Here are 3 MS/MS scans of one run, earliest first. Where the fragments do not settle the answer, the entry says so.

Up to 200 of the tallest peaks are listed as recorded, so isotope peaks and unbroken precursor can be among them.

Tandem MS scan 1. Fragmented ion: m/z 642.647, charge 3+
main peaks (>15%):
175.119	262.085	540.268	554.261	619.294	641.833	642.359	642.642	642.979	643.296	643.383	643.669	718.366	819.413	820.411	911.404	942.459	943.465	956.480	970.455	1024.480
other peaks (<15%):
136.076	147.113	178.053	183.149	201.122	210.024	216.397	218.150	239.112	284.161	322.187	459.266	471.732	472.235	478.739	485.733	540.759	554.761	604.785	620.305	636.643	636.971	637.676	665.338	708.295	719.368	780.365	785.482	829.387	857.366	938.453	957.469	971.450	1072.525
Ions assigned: y7+ 819.413 | y6+ 718.366 | y8+ 956.480 | precursor+++ 642.642 | precursor+++ M+1 642.979 | y7+ M+1 820.411 | a8+ 942.459 | b9++ 554.261 | b8+ 970.455 | y5+ 619.294 | y1+ 175.119 | a8+ M+1 943.465 | y6+ M+1 719.368 | y8++ 478.739 | int(HT) 239.112 | precursor-H2O+++ 636.643 | b10++ 604.785 | b8+ M+1 971.450 | b9++ M+1 554.761 | b7+ 857.366 | b8++ 485.733 | y8-H2O+ 938.453 | int(TV) 201.122 | y4+ 459.266
Plausible peptides:
* C[Pyro-carbamidomethyl]RGKEGWIHTVC[Carbamidomethyl]INGR - less likely

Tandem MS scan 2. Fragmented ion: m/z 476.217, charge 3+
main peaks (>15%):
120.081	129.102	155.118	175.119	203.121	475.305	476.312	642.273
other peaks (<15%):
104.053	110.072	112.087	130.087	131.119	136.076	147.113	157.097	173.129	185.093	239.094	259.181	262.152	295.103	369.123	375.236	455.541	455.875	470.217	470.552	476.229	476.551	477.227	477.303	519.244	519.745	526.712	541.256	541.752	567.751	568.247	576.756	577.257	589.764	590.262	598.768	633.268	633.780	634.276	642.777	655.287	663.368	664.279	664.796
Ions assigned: imm F 120.081 | a2+ 203.121 | y1+ 175.119 | y9++ 598.768 | y10++ 664.279 | y3+ 375.236 | y8++ 541.256 | y9-H2O++ 589.764 | imm Y 136.076 | y2+ 262.152 | y9-H2O++ M+1 590.262 | imm R-NH3 112.087 | precursor-H2O+++ 470.217 | y10-H2O++ 655.287 | precursor-H2O+++ M+1 470.552 | b8++ 526.712 | imm M 104.053
Plausible peptides:
* VMDKYTFELSR with a calcium ion in place of two protons (+37.947 Da) (unlocalised) - highly likely
Protein's organism: Homo sapiens

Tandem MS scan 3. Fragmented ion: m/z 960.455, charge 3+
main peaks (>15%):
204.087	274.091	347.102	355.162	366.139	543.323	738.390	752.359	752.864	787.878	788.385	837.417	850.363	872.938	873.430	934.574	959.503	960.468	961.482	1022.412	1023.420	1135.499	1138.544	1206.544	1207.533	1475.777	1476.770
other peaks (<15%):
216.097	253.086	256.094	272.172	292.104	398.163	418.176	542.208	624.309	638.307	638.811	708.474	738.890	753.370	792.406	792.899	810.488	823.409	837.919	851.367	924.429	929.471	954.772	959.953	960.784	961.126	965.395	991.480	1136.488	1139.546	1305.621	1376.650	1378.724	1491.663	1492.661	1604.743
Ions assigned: y11+ 1206.544 | y9+ 1022.412 | b14++ 787.878 | b14++ M+1 788.385 | y7+ 850.363 | y10+ 1135.499 | b16++ 872.938 | b13++ M+1 752.864 | b13++ 752.359 | y9+ M+1 1023.420 | b10+ 1138.544 | b15++ 837.417 | b11++ 638.307 | b10+ M+1 1139.546 | y12+ 1305.621 | y14+ 1491.663 | b15++ M+1 837.919 | y14+ M+1 1492.661 | b13++ M+2 753.370 | y15+ 1604.743 | y7+ M+1 851.367 | y13+ 1376.650 | b11++ M+1 638.811 | b9+ 991.480 | precursor-NH3+++ 954.772 | b17++ 929.471 | y8+ 965.395
Plausible peptides:
* SSTSPDRIFFHLN[Deamidated]AVALGDGGHYTC[Carbamidomethyl]R - highly likely
Elemental formula: C125H187N37O40S
Matched intensity: 38%
Protein's organism: Homo sapiens

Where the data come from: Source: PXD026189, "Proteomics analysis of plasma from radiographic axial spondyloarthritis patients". Organism(s): Homo sapiens. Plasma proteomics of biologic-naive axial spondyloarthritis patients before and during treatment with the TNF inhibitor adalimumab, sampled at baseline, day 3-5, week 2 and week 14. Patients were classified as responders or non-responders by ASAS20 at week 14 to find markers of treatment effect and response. Experimental condition: material: depleted plasma; time: baseline; treatment: none (pre-treatment); clinical group: axial spondyloarthritis, non-responder. Proteolytic enzyme: trypsin. The instrument used was Q Exactive HF.